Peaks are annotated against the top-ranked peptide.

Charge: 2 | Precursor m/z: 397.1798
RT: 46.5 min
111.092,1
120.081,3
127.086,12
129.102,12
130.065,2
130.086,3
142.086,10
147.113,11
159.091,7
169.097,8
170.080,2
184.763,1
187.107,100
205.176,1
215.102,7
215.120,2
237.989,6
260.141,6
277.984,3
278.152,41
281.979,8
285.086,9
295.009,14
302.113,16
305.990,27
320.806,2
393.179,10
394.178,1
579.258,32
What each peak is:
129.10 → y1-H2O
130.09 → y1-NH3
147.11 → y1
159.09 → W immonium
187.11 → a2
215.10 → b2
260.14 → y2-H2O
278.15 → y2
302.11 → internal WD
393.18 → y3
579.26 → y4
Potential peptides:
1) DVWDMK [95%]
Mods: none; Monoisotopic mass: 792.3476 Da; Precursor mass error: -3.2 ppm; Share of listed intensity explained: 69%

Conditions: Sampled organism(s): Homo sapiens. Peptides were generated by digestion with trypsin. Ion dissociation was performed by HCD.